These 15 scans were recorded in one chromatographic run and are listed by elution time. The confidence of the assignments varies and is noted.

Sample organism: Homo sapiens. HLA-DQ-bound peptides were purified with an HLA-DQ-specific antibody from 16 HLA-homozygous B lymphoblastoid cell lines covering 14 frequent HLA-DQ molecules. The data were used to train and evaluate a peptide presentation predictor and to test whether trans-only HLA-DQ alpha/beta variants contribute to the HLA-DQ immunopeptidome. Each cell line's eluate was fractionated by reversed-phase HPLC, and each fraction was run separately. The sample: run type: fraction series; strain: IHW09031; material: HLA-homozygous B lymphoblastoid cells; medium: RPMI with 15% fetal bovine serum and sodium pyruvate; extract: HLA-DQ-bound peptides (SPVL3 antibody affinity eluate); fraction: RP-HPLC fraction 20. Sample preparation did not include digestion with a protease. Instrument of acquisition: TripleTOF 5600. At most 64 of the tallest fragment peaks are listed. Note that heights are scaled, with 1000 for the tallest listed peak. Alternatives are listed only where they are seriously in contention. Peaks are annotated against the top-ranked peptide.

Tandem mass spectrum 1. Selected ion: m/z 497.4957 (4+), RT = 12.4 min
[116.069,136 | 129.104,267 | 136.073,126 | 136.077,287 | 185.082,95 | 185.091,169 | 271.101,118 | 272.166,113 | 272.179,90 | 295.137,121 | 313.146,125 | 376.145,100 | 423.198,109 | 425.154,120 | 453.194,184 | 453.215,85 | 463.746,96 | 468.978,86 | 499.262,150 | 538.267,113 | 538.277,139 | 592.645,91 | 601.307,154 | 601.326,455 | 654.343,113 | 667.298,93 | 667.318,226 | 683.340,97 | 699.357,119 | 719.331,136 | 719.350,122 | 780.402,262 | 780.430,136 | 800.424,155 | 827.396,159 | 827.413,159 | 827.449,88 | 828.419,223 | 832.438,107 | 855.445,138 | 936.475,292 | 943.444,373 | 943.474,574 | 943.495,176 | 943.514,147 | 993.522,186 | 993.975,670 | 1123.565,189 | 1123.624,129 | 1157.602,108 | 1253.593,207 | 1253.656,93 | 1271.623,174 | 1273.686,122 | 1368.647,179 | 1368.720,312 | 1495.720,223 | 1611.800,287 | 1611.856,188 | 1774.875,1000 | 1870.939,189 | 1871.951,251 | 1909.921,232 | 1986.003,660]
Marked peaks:
116.069 y1
136.077 Imm-Y
185.091 a2
295.137 internal PNT-H2O
313.146 internal PNT
376.145 b3
538.277 y4
601.307 internal PYDKP
667.318 y5
780.402 y6
936.475 b15^2
943.474 y7
993.975 precursor^2
1157.602 y9
1253.656 y10-H2O
1271.623 y10
1368.720 y11
1611.800 y13
1774.875 y14
1871.951 b15
What it could be:
#1 DPYDKPNTIYIERHEP	0.99
PTMs: none; Mass error: +2.7 ppm; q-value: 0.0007; Order taken from the database: D1-P2, D4-K5, T8-I9, R13-E15

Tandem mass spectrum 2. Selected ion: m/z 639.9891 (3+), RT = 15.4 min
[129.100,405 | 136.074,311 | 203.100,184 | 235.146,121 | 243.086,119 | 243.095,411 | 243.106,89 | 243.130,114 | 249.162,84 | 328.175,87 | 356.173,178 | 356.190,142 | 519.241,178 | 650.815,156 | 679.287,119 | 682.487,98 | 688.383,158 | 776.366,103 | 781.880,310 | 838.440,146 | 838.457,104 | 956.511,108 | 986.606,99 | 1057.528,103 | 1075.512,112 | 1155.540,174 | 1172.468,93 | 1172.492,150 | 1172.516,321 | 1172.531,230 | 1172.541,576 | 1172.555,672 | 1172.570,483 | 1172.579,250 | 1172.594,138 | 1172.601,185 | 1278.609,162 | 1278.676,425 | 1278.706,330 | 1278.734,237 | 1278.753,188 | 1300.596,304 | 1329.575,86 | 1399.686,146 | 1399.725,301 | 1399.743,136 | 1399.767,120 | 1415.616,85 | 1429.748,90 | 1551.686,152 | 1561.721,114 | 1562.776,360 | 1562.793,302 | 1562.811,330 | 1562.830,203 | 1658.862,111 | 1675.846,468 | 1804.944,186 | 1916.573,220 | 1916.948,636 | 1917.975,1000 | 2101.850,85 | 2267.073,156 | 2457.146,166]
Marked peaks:
136.074 Imm-Y
243.095 b2
328.175 a3
356.190 b3
519.241 b4
650.815 y11^2
781.880 y13^2
838.440 y14^2
1075.512 y9
1155.540 y10-NH3
1172.541 y10
1300.596 y11
1399.725 y12
1562.776 y13
1658.862 y14-NH3
1675.846 y14
1804.944 y15
What it could be:
#1 [Acetyl]-AELYVKPGNKERGWND	0.90
PTMs: acetylation on the N-terminus; Mass error: +3.9 ppm; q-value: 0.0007; Order taken from the database: G8-D16

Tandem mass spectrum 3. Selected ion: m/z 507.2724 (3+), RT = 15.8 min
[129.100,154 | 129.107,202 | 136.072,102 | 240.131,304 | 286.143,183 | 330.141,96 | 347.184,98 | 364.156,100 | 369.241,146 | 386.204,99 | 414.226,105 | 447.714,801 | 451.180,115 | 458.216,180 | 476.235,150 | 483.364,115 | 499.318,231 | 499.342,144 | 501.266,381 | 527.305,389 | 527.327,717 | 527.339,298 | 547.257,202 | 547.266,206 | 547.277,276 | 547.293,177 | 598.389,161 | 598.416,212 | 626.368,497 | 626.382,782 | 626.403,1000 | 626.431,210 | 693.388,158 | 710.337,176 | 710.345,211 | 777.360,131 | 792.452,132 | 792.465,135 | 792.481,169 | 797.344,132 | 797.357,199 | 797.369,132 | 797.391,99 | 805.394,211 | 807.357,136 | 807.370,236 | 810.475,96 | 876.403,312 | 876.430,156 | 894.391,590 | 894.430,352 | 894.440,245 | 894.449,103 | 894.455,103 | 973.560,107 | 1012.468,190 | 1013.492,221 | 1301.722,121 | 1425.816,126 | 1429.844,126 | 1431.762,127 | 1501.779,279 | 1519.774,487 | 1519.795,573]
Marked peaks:
286.143 internal LDG
347.184 y3
364.156 internal YAE
414.226 b4
447.714 y8^2
451.180 internal SYAE
458.216 y4-H2O
476.235 y4
499.318 a5
501.266 precursor-H2O^3
527.327 b5
547.277 y5
598.389 a6
626.382 b6
710.337 y6
792.465 b8-H2O
797.369 y7
810.475 b8
876.403 y8-H2O
894.430 y8
973.560 b9
1301.722 b12
1519.795 precursor
What it could be:
#1 KLDGLVPSYAEKEA	0.99
PTMs: none; Mass error: +1.6 ppm; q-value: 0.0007; Order taken from the database: K1-G4, E13-A14

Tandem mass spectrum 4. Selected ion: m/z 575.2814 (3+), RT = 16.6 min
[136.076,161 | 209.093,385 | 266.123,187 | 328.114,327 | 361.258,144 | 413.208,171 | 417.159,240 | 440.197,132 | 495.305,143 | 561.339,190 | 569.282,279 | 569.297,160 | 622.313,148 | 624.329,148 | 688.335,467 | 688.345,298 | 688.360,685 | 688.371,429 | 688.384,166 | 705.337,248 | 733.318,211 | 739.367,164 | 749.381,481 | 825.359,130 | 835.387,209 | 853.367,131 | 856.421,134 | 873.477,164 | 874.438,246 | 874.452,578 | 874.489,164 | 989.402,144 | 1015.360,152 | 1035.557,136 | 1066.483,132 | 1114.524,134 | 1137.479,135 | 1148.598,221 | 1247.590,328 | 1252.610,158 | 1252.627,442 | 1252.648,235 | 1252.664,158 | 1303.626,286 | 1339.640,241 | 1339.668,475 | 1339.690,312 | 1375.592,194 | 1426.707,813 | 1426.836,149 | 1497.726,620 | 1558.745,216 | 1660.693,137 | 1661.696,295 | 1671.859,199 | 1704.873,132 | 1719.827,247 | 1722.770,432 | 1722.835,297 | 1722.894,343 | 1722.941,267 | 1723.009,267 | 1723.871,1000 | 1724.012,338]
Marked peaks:
209.093 b2-H2O
266.123 internal GAH
328.114 internal PDD
361.258 y3
569.282 precursor-H2O^3
688.345 y6
705.337 y13-NH3^2
749.381 y14^2
856.421 y7-H2O
874.438 y7
1252.627 y11
1339.668 y12
1426.707 y13
1497.726 y14
What it could be:
#1 EPASSGAHIWPDDITK	0.90
PTMs: none; Mass error: +0.6 ppm; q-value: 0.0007; Order taken from the database: E1-P2, G6-I9, P11-D13, I14-K16

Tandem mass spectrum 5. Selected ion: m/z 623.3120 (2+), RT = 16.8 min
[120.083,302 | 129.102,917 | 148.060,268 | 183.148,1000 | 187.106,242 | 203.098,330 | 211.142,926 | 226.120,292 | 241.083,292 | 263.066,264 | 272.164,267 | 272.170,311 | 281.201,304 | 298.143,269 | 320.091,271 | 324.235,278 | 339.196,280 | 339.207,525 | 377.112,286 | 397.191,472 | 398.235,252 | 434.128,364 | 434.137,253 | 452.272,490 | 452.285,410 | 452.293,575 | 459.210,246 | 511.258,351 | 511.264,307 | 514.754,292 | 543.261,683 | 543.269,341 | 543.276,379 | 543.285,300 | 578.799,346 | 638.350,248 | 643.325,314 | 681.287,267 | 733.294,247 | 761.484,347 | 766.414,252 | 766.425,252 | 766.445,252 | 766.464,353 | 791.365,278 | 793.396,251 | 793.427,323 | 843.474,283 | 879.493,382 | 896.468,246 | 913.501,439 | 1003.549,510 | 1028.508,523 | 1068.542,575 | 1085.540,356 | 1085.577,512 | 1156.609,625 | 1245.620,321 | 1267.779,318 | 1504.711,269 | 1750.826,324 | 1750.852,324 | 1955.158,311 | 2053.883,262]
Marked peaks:
183.148 a2
211.142 b2
272.164 internal ATV
320.091 internal M[Oxidation]DG
324.235 b3
339.207 internal PIGA
377.112 internal NM[Oxidation]D
434.137 internal NM[Oxidation]DG
452.285 b5
766.445 b8
896.468 b9-NH3
913.501 b9
1028.508 b10
1068.542 b11-NH3
1085.540 b11
1156.609 b12
1245.620 precursor
What it could be:
#1 LPIGATVNM[Oxidation]DGAA	0.99
PTMs: oxidation on M9; Mass error: +1.9 ppm; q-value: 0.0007; Order taken from the database: L1-P2, G4-A5, T6-N8

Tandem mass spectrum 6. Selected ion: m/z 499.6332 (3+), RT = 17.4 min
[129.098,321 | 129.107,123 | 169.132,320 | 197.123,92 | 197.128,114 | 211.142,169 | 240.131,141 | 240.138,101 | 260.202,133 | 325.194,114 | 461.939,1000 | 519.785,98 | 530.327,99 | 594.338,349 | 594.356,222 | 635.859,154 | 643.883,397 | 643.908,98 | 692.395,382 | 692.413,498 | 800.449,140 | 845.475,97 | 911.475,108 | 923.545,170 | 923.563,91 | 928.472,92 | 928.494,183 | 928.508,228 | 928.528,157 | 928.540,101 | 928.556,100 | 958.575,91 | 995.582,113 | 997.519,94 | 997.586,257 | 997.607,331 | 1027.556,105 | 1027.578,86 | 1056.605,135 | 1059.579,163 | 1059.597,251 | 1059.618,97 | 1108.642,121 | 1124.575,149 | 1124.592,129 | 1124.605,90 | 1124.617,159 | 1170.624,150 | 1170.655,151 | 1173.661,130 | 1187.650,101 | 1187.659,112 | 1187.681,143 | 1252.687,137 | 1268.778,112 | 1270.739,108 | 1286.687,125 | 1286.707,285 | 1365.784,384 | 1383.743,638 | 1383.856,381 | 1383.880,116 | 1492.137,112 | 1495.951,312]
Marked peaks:
461.939 y11^3
530.327 y8^2
594.356 b10^2
635.859 y10^2
692.413 y11^2
845.475 b7
928.528 b8-H2O
1059.618 b9
1170.655 b10-NH3
1173.661 y9
1187.681 b10
1252.687 y10-H2O
1270.739 y10
1365.784 y11-H2O
1383.856 y11
What it could be:
#1 LLPNIFFTIKYK	0.80
#2 something else	0.20

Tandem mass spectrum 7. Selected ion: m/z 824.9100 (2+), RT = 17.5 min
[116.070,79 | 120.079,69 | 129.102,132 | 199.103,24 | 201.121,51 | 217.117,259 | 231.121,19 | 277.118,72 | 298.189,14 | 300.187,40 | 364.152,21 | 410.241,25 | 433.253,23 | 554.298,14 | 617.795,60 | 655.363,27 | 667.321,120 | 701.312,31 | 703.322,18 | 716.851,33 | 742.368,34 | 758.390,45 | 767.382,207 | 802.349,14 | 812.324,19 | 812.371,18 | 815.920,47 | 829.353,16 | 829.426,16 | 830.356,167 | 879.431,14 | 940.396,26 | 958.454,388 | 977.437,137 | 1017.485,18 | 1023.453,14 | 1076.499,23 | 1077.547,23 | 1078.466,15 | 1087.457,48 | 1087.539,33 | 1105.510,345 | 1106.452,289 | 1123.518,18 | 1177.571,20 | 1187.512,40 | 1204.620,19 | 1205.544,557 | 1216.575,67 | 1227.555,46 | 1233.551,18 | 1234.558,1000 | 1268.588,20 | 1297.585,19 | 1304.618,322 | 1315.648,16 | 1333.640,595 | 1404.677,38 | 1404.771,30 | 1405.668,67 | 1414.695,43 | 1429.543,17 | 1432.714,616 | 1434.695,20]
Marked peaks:
116.070 y1
120.079 Imm-F
199.103 y2-H2O
201.121 internal VT
217.117 y2
277.118 internal EF
298.189 y3-H2O
364.152 internal SEF
410.241 b4
554.298 b6
617.795 b12^2
655.363 b7
667.321 b13^2
716.851 b14^2
742.368 b8
758.390 b15-H2O^2
767.382 b15^2
812.371 b9-NH3
815.920 precursor-H2O^2
829.426 b9
958.454 b10
1077.547 y10-H2O
1087.539 b11-H2O
1105.510 b11
1216.575 b12-H2O
1234.558 b12
1315.648 b13-H2O
1333.640 b13
1405.668 y14-H2O
1414.695 b14-H2O
1432.714 b14
What it could be:
#1 KPPSSGTSSEFEVVTP	0.99
PTMs: none; Mass error: +3.8 ppm; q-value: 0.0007; Order taken from the database: K1-S4, S5-G6

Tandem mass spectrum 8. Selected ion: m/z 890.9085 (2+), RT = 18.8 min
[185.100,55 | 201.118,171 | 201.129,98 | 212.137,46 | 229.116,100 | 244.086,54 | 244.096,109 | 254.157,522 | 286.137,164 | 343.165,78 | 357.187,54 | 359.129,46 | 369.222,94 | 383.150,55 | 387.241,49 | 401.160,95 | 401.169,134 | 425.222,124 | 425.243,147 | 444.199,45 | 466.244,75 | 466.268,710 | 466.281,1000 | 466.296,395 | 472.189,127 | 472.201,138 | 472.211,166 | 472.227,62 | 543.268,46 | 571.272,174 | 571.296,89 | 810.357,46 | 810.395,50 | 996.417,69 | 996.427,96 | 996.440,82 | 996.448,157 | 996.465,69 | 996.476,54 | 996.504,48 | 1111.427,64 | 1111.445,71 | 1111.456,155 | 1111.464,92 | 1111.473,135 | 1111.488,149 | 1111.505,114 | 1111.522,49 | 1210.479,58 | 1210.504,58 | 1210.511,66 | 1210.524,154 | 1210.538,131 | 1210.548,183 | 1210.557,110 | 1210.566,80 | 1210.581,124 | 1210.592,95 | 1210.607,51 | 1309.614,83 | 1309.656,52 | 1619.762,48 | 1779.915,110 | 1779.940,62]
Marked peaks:
201.118 a2
229.116 b2
244.096 internal GDA
286.137 b3
343.165 internal GDAV
369.222 y3
383.150 b4-H2O
401.169 b4
466.244 internal DPRP
466.281 y4
472.201 b5
571.272 b6
810.357 y7
996.440 y9
1111.464 y10
1210.538 y11
1309.614 y12
What it could be:
#1 DLGDAVVDGENDDPRPP	0.99
PTMs: none; Mass error: +6.3 ppm; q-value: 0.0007; Order taken from the database: D1-L2, G9-E10, N11-D13, R15-P17

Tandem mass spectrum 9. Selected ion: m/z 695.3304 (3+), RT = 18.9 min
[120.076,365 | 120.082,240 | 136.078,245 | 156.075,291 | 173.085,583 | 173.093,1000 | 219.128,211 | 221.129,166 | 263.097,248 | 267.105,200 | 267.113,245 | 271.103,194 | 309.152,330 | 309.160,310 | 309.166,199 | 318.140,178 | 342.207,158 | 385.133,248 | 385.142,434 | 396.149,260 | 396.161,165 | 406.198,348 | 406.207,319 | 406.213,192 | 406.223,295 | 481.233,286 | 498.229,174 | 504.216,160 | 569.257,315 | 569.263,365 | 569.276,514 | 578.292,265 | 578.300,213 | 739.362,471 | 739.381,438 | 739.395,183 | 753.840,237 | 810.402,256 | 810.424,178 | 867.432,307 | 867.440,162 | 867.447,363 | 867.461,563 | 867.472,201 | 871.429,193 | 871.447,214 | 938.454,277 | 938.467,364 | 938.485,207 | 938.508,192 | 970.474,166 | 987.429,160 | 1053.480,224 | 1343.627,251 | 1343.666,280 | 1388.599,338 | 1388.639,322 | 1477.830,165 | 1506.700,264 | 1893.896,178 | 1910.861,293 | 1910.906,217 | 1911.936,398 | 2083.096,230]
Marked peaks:
120.082 Imm-F
136.078 Imm-Y
173.093 y2
267.105 b2
309.152 internal PPN
396.149 b3
406.207 internal PPPN
481.233 y5
578.292 y6
753.840 b13^2
871.429 b7
970.474 b8
1343.627 b12
1506.700 b13
1893.896 b17-H2O
1911.936 b17
What it could be:
#1 [Acetyl]-SHEKSFLVSGDNYPPPNPG	0.90
PTMs: acetylation on the N-terminus; Mass error: +2.2 ppm; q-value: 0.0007; Order taken from the database: S1-H2, K4-L7, S9-N12, P15-N17, P18-G19

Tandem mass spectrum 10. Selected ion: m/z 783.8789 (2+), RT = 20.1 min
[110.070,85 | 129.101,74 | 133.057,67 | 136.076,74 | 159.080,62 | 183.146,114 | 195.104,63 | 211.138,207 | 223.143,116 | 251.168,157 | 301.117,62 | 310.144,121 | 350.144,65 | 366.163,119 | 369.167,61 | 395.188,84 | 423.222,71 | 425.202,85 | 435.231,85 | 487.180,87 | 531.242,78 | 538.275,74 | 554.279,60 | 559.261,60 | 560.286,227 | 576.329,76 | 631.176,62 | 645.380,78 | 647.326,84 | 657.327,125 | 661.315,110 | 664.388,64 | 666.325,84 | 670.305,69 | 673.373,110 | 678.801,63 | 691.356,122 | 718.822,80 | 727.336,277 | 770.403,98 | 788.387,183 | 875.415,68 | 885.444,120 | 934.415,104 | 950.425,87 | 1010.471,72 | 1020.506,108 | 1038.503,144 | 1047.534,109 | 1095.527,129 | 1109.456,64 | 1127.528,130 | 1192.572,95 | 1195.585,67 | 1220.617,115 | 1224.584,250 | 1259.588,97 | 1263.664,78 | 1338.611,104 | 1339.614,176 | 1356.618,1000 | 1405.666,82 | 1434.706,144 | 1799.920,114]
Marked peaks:
110.070 Imm-H
133.057 y1
136.076 Imm-Y
183.146 a2
211.138 b2
301.117 y3-H2O
310.144 internal PPD
423.222 internal PPDI
560.286 internal PPDIH
670.305 y12-NH3^2
673.373 internal PPDIHI
678.801 y12^2
718.822 y13-NH3^2
727.336 y13^2
770.403 b7
934.415 y8
1259.588 y11
1338.611 y12-H2O
1339.614 y12-NH3
1356.618 y12
1434.706 b13
What it could be:
#1 IPPPDIHIDSYGEN	0.90
PTMs: none; Mass error: +4.5 ppm; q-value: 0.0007; Order taken from the database: P4-I6, I8-E13

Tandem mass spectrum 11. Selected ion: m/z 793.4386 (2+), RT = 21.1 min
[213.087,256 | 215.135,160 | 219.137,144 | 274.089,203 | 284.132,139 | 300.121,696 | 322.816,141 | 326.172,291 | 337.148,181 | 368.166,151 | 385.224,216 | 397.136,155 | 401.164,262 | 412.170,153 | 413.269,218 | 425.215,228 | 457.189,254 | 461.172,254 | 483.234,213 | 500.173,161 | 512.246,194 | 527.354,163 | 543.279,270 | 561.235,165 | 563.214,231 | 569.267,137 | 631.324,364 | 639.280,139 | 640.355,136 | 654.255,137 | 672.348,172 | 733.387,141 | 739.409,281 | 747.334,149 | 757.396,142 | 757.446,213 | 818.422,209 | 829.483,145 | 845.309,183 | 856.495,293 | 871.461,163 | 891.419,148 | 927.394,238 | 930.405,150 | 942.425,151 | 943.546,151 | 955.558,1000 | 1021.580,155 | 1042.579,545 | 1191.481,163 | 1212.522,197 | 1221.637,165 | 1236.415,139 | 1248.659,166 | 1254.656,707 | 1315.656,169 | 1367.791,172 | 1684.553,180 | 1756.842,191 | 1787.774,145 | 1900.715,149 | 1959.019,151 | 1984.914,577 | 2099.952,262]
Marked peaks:
219.137 y2
300.121 internal SPD
326.172 internal PDI
631.324 y6
640.355 b6-H2O
739.409 b7-H2O
757.396 b7
829.483 y8
856.495 b8
955.558 b9
1042.579 b10
1254.656 b12
1367.791 b13
What it could be:
#1 IAEDKTVVVSPDIVT	0.90
PTMs: none; Mass error: +1.0 ppm; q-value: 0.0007; Order taken from the database: I1-V7, P11-D12, V14-T15

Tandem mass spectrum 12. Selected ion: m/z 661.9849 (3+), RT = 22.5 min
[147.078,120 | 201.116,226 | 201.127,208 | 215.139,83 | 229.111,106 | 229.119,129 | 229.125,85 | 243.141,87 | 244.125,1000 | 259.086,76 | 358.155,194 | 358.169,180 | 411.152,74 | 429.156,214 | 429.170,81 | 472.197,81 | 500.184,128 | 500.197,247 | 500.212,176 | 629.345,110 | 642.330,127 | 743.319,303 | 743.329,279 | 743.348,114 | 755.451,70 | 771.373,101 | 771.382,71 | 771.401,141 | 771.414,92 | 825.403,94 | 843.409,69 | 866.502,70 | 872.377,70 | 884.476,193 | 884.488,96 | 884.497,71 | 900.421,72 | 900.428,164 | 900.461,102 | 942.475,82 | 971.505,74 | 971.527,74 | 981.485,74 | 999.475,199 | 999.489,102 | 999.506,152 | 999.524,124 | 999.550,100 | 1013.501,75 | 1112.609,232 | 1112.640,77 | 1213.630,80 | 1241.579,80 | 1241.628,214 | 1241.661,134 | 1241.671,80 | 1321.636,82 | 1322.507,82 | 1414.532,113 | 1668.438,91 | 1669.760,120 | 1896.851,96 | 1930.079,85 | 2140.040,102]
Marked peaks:
147.078 y1
201.127 a2
229.119 b2
244.125 y2
358.155 b3
429.156 internal PDTD
500.197 internal PDTDA
743.319 y7
825.403 b7-H2O
843.409 b7
872.377 y8
900.428 b8
971.505 a9
981.485 b9-H2O
999.506 b9
1112.609 b10
1213.630 a11
1241.628 b11
1321.636 b12-NH3
1669.760 b15
What it could be:
#1 DLEIDKEGVIEPDTDAPQ	0.99
PTMs: none; Mass error: +0.4 ppm; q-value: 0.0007; Order taken from the database: D1-L2, I4-E7, P12-D15

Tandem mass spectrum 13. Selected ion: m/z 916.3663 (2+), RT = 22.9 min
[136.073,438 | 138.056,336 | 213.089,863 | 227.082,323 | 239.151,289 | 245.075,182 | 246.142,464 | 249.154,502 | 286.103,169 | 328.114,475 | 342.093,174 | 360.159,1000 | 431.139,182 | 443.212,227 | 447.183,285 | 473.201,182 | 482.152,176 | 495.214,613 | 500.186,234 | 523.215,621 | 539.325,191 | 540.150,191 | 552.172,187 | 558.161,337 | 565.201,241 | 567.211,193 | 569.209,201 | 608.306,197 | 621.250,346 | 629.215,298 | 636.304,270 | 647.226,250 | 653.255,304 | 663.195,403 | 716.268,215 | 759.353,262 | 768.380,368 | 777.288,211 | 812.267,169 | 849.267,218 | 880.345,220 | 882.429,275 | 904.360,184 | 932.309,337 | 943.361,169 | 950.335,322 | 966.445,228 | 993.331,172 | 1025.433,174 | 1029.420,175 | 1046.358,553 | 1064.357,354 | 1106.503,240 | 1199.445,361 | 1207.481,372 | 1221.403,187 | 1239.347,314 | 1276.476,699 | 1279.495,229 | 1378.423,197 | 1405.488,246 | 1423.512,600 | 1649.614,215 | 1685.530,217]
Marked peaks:
136.073 Imm-Y
246.142 y2
328.114 b3-H2O
360.159 internal PDF
558.161 b5-H2O
629.215 b6-H2O
636.304 internal PDFYI
647.226 b6
716.268 b7-H2O
768.380 y6
849.267 b8
882.429 y7
932.309 b9-H2O
950.335 b9
966.445 y8-NH3
1046.358 b10-H2O
1064.357 b10
1276.476 b12
1405.488 b13-H2O
1423.512 b13
What it could be:
#1 ESEDDASDTNPDFYIN	0.90
PTMs: none; Mass error: +6.1 ppm; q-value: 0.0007; Order taken from the database: E1-A6, S7-D8, P11-D12, I15-N16

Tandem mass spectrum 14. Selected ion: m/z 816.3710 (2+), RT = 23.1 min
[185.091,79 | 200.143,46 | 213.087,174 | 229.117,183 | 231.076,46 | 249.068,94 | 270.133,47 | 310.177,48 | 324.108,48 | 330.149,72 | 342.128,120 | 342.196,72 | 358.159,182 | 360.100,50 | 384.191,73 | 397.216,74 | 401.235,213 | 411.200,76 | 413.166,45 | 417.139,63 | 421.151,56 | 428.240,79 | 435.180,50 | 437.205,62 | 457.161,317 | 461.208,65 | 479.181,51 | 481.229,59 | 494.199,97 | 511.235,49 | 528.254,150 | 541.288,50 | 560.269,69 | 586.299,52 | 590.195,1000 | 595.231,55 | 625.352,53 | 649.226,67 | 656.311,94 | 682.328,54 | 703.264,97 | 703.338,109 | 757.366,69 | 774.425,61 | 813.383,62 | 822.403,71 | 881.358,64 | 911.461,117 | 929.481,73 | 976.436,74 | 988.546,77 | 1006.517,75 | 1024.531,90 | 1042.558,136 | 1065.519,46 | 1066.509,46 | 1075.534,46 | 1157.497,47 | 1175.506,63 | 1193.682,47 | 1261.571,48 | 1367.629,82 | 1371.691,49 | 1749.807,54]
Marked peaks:
185.091 internal PD-CO
213.087 internal PD
229.117 b2
249.068 y2
342.128 internal PDE
342.196 internal LEV
358.159 b3
360.100 y3-H2O
457.161 internal PDED
528.254 b5
590.195 y5
656.311 b6
703.264 y6
757.366 b7
911.461 b9-H2O
929.481 b9
976.436 y9
1024.531 b10-H2O
1042.558 b10
1157.497 y11-H2O
1175.506 y11
What it could be:
#1 DLEVAQTTALPDEDD	0.99
PTMs: none; Mass error: +4.0 ppm; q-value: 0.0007; Order taken from the database: D1-L2, T8-A9, P11-E13

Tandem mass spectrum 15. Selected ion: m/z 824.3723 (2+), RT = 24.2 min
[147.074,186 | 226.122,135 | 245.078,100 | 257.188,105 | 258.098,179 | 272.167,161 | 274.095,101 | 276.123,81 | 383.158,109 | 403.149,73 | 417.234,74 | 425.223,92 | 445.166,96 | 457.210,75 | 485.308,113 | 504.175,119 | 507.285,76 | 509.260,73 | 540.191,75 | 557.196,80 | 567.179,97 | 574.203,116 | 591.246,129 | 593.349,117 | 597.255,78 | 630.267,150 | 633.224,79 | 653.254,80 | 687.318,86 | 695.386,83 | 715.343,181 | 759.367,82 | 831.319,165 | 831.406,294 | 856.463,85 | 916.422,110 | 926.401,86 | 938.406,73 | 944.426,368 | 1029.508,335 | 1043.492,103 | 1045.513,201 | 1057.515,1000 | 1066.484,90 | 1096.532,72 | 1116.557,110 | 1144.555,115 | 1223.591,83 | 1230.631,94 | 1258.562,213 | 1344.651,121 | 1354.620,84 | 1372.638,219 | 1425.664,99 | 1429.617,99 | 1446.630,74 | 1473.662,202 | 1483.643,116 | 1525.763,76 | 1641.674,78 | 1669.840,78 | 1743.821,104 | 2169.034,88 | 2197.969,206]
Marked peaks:
403.149 b4
445.166 internal WEE
591.246 y5
926.401 b9-H2O
944.426 b9
1043.492 y9
1057.515 b10
1096.532 b11-H2O
1429.617 b13
What it could be:
#1 ADCISDELPLGWEEA	0.70
#2 ADCISDEPLLGWEEA	0.05
#3 something else	0.25